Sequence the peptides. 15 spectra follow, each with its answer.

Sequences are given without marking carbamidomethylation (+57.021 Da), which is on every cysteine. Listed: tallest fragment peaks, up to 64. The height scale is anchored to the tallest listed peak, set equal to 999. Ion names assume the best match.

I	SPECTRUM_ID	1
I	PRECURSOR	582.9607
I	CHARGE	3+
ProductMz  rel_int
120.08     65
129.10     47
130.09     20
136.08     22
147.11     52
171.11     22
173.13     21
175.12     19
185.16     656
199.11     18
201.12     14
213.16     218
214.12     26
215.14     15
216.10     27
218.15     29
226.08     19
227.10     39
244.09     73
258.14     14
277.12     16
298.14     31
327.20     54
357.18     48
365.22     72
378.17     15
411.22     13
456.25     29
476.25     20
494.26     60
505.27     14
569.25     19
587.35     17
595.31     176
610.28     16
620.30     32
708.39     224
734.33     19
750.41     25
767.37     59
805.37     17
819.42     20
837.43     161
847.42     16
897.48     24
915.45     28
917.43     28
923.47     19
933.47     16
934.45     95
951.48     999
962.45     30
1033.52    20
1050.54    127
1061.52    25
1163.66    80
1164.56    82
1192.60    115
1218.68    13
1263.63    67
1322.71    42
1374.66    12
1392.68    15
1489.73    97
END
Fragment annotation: 175.12: y1 +R, 505.27: y4 +DSK, 620.30: y5 +D, 767.37: y6 +F, 1192.60: y10, 1263.63: y11 +A, 1392.68: y12 +E, 1489.73: y13 +P, 258.14: b3 +SGL, 1374.66: y12-H2O, 120.08: Imm-F
Shortlist:
- SGLPEAPTNLFDDSKR (90%)

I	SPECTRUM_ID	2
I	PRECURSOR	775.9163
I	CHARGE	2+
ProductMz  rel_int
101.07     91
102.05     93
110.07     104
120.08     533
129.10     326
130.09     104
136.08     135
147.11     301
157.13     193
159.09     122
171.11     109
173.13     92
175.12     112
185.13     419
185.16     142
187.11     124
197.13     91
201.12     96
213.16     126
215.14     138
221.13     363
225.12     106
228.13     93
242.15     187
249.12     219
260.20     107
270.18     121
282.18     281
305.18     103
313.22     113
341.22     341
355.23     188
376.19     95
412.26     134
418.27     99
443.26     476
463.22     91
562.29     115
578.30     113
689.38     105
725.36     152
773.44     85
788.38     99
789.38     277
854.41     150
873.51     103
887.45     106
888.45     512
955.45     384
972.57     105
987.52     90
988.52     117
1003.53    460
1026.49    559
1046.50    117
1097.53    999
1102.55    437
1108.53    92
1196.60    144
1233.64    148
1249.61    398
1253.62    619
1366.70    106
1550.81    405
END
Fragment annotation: 147.11: y1 +K, 305.18: y3 +GT, 418.27: y4 +I, 578.30: y5 +C, 725.36: y6 +F, 854.41: y7 +E, 955.45: y8 +T, 1026.49: y9 +A, 1097.53: y10 +A, 1196.60: y11 +V, 1253.62: y12 +G, 1366.70: y13 +I, 185.13: b2 +IA, 355.23: b4 +IG, 129.10: y1-H2O, 130.09: y1-NH3, 157.13: a2, 228.13: GVA internal, 242.15: AIG internal, 270.18: IGV internal, 341.22: AIGV internal, 102.05: Imm-E, 120.08: Imm-F
Shortlist:
- IAIGVAATEFCIGTK (99%)

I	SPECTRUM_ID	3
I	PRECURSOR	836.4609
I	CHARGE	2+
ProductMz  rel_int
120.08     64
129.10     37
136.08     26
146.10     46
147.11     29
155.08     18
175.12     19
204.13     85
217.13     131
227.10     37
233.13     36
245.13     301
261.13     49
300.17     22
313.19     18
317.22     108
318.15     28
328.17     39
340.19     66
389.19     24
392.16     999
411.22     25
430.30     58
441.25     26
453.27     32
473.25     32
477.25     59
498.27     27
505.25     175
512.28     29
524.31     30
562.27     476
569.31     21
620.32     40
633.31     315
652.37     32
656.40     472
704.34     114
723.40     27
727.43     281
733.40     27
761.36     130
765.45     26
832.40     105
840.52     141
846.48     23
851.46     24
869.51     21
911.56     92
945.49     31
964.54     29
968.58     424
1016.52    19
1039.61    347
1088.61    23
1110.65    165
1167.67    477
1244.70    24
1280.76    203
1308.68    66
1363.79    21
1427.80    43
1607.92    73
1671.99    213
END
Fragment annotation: 175.12: y1 +R, 473.25: y4 +PSN, 620.32: y5 +F, 733.40: y6 +I, 846.48: y7 +L, 1088.61: y9 +EL, 1244.70: y11 +GV, 120.08: Imm-F
Shortlist:
- ANLEGVELLIFPSNR (90%)

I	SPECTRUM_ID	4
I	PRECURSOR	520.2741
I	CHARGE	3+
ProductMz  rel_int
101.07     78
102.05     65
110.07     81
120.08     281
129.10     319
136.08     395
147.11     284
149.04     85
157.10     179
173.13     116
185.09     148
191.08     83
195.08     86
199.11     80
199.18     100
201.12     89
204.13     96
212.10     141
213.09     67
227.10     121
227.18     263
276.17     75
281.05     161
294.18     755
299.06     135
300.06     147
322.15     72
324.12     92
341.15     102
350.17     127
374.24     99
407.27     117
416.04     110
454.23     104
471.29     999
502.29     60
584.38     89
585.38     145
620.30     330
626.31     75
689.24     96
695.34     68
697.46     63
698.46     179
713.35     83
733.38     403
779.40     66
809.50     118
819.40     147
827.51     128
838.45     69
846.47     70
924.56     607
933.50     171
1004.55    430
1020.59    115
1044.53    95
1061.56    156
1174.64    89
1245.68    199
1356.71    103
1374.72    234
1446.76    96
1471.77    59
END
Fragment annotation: 147.11: y1 +K, 620.30: y5, 733.38: y6 +L, 846.47: y7 +L, 933.50: y8 +S, 1061.56: y9 +Q, 1174.64: y10 +I, 1245.68: y11 +A, 1374.72: y12 +E, 1471.77: y13 +P, 185.09: b2 +SP, 626.31: b6, 713.35: b7 +S, 129.10: y1-H2O, 1044.53: y9-NH3, 1356.71: y12-H2O, 695.34: b7-H2O, 157.10: a2, 101.07: Imm-Q, 102.05: Imm-E
Shortlist:
- SPEAIQSLLSDRDK (99%)

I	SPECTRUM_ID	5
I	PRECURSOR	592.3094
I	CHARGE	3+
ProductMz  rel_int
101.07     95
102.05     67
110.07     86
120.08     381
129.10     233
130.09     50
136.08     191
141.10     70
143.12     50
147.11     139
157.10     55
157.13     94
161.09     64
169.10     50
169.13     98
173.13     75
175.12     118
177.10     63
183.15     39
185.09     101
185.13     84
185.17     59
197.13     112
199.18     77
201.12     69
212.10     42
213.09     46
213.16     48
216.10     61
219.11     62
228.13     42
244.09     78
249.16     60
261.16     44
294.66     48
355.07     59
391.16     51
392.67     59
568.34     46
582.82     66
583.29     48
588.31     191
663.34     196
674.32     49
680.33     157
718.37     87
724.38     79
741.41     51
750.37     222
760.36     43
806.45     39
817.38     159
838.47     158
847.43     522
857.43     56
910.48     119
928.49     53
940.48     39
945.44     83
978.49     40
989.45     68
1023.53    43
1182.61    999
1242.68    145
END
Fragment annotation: 175.12: y1 +R, 663.34: y7, 750.37: y8 +S, 847.43: y9 +P, 261.16: b2 +IF, 928.49: b9, 724.38: b7-H2O, 910.48: b9-H2O, 216.10: SAG internal, 110.07: Imm-H, 120.08: Imm-F
Shortlist:
- IFGHSLSVSPSAGSSSVR (90%)

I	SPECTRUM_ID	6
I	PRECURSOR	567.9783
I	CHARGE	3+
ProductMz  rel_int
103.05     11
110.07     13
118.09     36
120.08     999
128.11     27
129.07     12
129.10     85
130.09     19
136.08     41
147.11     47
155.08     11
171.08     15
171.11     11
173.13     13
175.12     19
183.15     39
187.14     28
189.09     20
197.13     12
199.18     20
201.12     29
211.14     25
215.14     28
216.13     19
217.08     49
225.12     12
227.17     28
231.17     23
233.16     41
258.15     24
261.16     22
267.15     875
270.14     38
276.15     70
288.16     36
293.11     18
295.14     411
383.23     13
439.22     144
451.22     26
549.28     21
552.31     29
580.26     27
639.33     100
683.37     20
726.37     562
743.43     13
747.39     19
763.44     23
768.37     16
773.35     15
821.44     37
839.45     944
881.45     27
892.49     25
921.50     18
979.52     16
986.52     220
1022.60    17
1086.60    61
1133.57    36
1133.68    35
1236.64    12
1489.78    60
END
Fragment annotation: 175.12: y1 +R, 549.28: y4 +M[Oxidation]LN, 1086.60: y9, 743.43: y13^2+, 217.08: b2 +TD, 1022.60: y9-CH4SO, 189.09: a2
Shortlist:
- TDALSKPVDLLM[Oxidation]LNR (90%)

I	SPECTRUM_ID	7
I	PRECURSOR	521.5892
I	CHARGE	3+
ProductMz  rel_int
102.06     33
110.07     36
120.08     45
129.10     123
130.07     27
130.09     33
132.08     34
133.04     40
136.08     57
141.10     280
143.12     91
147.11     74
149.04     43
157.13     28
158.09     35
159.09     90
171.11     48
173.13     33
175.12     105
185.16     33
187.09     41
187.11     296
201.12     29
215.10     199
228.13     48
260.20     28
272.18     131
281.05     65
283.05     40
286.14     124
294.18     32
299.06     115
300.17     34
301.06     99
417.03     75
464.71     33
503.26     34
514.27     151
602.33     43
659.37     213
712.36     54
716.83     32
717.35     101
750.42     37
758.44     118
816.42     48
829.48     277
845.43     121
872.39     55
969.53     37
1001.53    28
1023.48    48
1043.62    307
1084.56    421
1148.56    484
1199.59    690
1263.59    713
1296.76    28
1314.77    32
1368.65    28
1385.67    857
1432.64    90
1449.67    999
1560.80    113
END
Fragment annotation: 175.12: y1 +R, 514.27: y4 +PQN, 845.43: y7 +PYA, 1001.53: y8 +R, 1148.56: y9 +M[Oxidation], 1263.59: y10 +D, 1449.67: y11 +W, 300.17: b2 +IW, 158.09: y1-NH3, 1084.56: y9-CH4SO, 1199.59: y10-CH4SO, 1385.67: y11-CH4SO, 1432.64: y11-NH3, 716.83: y11-NH3^2+, 272.18: a2, 136.08: Imm-Y, 159.09: Imm-W
Shortlist:
- IWDM[Oxidation]RPYAPQNR (99%)

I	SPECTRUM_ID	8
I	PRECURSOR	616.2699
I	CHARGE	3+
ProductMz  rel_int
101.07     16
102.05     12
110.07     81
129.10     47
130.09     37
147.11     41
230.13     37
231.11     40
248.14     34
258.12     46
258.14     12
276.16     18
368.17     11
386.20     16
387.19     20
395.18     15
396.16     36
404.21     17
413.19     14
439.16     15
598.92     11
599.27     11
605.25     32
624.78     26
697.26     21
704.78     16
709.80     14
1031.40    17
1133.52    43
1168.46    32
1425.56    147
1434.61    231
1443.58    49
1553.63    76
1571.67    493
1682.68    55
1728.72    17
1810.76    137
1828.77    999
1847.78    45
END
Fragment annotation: 147.11: y1 +K, 276.16: y2 +E, 404.21: y3 +Q, 1133.52: y9, 624.78: y10^2+ +D, 1434.61: y12 +GE, 413.19: b3 +QFH, 1443.58: b12, 129.10: y1-H2O, 130.09: y1-NH3, 258.14: y2-H2O, 386.20: y3-H2O, 387.19: y3-NH3, 258.12: b2-H2O, 395.18: b3-H2O, 396.16: b3-NH3, 697.26: b6-NH3, 605.25: b10-H2O^2+, 1553.63: b13-H2O, 1682.68: b14-H2O, 101.07: a1, 248.14: a2, 439.16: HGED internal, 102.05: Imm-E, 110.07: Imm-H
Shortlist:
- QFHGEDQNRDTDQEK (90%)

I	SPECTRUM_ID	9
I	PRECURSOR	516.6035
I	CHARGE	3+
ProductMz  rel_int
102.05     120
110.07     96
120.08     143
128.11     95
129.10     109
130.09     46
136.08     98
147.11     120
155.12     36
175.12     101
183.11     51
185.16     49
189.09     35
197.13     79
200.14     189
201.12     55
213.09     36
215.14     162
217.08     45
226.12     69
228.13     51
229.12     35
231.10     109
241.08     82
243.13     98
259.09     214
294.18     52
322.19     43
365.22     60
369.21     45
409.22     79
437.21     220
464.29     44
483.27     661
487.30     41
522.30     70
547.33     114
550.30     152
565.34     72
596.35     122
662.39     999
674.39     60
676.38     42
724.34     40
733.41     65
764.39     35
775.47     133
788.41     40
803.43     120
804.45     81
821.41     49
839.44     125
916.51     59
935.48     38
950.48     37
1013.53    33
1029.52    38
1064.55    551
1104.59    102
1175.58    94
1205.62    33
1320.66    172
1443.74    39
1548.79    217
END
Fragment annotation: 147.11: y1 +K, 674.39: y5, 803.43: y6 +E, 916.51: y7 +L, 1104.59: y9 +ST, 1320.66: y11 +SE, 228.13: b2 +NL, 129.10: y1-H2O, 130.09: y1-NH3, 200.14: a2, 102.05: Imm-E
Shortlist:
- NLSESTLEEELRK (90%)

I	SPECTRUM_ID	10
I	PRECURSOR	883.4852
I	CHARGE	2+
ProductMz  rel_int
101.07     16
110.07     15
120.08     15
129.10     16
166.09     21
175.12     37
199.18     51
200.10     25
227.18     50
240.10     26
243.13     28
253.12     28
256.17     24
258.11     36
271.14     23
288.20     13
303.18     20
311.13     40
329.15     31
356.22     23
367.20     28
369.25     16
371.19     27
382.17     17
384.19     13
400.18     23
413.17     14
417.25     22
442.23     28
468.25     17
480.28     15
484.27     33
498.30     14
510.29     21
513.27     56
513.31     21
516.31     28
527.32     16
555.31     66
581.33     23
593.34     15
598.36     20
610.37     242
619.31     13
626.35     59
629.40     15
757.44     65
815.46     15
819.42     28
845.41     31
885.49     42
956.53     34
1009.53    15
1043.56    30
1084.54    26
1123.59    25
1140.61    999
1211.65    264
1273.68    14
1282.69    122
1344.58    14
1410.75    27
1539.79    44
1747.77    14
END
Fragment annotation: 175.12: y1 +R, 303.18: y2 +Q, 513.31: y4 +PL, 610.37: y5 +P, 757.44: y6 +F, 885.49: y7 +Q, 956.53: y8 +A, 1043.56: y9 +S, 1140.61: y10 +P, 1211.65: y11 +A, 1282.69: y12 +A, 1410.75: y13 +Q, 1539.79: y14 +E, 227.18: b2 +LL, 356.22: b3 +E, 484.27: b4 +Q, 555.31: b5 +A, 626.35: b6 +A, 1009.53: b10, 593.34: y5-NH3, 1123.59: y10-NH3, 199.18: a2, 527.32: a5, 598.36: a6, 200.10: QA internal, 240.10: EQ-H2O internal, 243.13: LE internal, 258.11: EQ internal, 271.14: QAA internal, 311.13: EQA-H2O internal, 329.15: EQA internal, 371.19: LEQ internal, 384.19: PSAQ internal, 400.18: EQAA internal, 442.23: LEQA internal, 101.07: Imm-Q, 120.08: Imm-F
Shortlist:
- LLEQAAPSAQFPPLQR (99%)

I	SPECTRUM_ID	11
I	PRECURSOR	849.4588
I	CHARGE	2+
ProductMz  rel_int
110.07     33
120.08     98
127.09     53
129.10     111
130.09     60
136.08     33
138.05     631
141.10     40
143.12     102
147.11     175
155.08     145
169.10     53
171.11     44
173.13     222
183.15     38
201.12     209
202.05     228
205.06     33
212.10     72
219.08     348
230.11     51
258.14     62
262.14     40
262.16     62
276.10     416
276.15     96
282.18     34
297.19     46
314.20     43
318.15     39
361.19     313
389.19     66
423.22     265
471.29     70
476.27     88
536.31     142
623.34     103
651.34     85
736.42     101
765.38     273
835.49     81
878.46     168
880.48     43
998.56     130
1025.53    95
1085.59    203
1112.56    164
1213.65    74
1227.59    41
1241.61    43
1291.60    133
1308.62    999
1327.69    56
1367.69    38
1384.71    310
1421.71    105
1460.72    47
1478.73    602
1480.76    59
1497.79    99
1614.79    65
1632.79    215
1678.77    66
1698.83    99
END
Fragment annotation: 147.11: y1 +K, 262.14: y2 +D, 476.27: y4 +TL, 623.34: y5 +F, 736.42: y6 +L, 835.49: y7 +V, 998.56: y8 +Y, 1085.59: y9 +S, 1213.65: y10 +Q, 1327.69: y11 +N, 1384.71: y12 +G, 1497.79: y13 +I, 201.12: b2 +SI, 314.20: b3 +I, 129.10: y1-H2O, 130.09: y1-NH3, 1367.69: y12-NH3, 1480.76: y13-NH3, 173.13: a2, 120.08: Imm-F, 136.08: Imm-Y
Shortlist:
- SIIGNQSYVLFTLDK (99%)

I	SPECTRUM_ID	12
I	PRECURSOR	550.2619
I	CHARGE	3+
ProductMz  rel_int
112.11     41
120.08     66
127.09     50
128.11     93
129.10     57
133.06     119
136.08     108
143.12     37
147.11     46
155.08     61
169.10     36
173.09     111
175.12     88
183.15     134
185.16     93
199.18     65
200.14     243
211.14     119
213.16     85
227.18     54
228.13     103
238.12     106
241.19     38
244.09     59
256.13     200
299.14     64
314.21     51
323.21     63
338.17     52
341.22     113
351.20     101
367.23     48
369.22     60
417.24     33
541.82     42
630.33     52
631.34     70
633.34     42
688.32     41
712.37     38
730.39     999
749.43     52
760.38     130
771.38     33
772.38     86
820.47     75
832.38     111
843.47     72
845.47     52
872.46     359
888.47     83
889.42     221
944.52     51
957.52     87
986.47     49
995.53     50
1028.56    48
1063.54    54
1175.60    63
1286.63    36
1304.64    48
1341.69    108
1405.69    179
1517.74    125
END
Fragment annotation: 175.12: y1 +R, 749.43: y6, 820.47: y7 +A, 957.52: y8 +H, 1028.56: y9 +A, 1175.60: y10 +M[Oxidation], 1304.64: y11 +E, 1405.69: y12 +T, 244.09: b2 +DQ, 1286.63: y11-H2O, 1341.69: y12-CH4SO, 120.08: Imm-F
Shortlist:
- DQTEM[Oxidation]AHANFSIIR (90%)

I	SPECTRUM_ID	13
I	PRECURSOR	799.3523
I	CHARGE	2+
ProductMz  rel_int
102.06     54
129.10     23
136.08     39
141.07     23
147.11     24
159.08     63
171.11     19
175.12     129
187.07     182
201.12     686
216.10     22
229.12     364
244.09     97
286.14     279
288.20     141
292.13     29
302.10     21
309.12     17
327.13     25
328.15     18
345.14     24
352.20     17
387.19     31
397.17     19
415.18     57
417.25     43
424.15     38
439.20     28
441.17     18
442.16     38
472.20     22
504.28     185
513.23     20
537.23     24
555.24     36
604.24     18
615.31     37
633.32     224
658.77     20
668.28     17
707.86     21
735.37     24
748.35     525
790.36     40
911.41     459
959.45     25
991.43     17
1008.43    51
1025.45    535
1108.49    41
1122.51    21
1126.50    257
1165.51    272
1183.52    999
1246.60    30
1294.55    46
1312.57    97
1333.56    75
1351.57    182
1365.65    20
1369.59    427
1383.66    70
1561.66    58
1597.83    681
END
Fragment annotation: 175.12: y1 +R, 288.20: y2 +L, 417.25: y3 +E, 504.28: y4 +S, 633.32: y5 +E, 748.35: y6 +D, 911.41: y7 +Y, 1025.45: y8 +N, 513.23: y8^2+, 1126.50: y9 +T, 1183.52: y10 +G, 1312.57: y11 +E, 1369.59: y12 +G, 229.12: b2 +DL, 286.14: b3 +G, 415.18: b4 +E, 472.20: b5 +G, 615.31: y5-H2O, 1008.43: y8-NH3, 1108.49: y9-H2O, 1165.51: y10-H2O, 1294.55: y11-H2O, 1351.57: y12-H2O, 397.17: b4-H2O, 555.24: b6-H2O, 201.12: a2, 387.19: a4, 141.07: GT-H2O internal, 159.08: GT internal, 171.11: LG internal, 187.07: GE internal, 216.10: TN internal, 244.09: GEG internal, 345.14: GEGT internal, 102.06: Imm-E, 136.08: Imm-Y
Shortlist:
- DLGEGTNYDESELR (99%)

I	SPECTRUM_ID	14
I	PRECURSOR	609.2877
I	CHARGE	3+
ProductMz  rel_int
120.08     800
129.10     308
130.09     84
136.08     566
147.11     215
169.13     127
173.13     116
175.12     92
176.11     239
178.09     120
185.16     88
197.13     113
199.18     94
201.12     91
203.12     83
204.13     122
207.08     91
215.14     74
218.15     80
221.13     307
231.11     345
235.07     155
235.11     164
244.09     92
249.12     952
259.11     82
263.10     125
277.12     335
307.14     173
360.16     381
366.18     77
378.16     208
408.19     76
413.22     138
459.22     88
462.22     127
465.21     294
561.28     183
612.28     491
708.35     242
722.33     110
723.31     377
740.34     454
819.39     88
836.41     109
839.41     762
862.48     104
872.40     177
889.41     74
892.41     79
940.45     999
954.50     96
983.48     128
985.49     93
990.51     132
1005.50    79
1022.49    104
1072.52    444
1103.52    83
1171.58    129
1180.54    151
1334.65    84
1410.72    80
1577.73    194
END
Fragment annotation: 147.11: y1 +K, 872.40: y8, 985.49: y9 +L, 1072.52: y10 +S, 1171.58: y11 +V, 1334.65: y12 +Y, 1577.73: y15 +AGD, 249.12: b2 +FT, 129.10: y1-H2O, 130.09: y1-NH3, 231.11: b2-H2O, 221.13: a2, 244.09: AGD internal, 378.16: DYV internal, 120.08: Imm-F, 136.08: Imm-Y
Shortlist:
- FTAGDYVSLSSHGYGHK (99%)

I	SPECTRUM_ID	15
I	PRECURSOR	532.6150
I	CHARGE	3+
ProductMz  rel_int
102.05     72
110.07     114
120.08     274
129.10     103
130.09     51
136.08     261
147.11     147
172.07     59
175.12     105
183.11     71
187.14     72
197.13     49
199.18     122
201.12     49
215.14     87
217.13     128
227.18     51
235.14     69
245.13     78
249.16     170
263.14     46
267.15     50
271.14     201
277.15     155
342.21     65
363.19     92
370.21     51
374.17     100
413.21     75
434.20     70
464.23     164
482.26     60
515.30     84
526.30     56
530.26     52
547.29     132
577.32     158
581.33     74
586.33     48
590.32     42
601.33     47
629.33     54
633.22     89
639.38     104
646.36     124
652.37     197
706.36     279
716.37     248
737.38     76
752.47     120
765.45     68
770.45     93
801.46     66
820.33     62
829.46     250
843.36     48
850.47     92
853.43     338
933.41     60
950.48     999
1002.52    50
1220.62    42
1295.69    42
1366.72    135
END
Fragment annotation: 147.11: y1 +K, 363.19: y3 +SE, 464.23: y4 +T, 577.32: y5 +I, 706.36: y6 +E, 853.43: y7 +F, 950.48: y8 +P, 1220.62: y11 +GNV, 277.15: b2 +IY, 547.29: b5 +VGN, 646.36: b6 +V, 129.10: y1-H2O, 130.09: y1-NH3, 530.26: b5-NH3, 629.33: b6-NH3, 249.16: a2, 172.07: GN internal, 187.14: IT-CO internal, 197.13: VP internal, 215.14: IT internal, 217.13: PF-CO internal, 235.14: YV-CO internal, 245.13: PF internal, 263.14: YV internal, 271.14: VGN internal, 370.21: VGNV internal, 374.17: PFE internal, 434.20: YVGN internal, 102.05: Imm-E, 120.08: Imm-F, 136.08: Imm-Y
Shortlist:
- IYVGNVPFEITSEK (99%)

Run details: Species of origin: Nicotiana benthamiana. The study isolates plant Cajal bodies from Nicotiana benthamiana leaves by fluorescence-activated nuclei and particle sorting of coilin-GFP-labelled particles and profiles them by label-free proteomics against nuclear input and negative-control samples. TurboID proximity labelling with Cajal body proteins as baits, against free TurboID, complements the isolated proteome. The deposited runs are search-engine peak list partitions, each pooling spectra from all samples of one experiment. The digestion used trypsin. Fragment peaks have been charge-reduced to 1+ wherever their charge could be determined.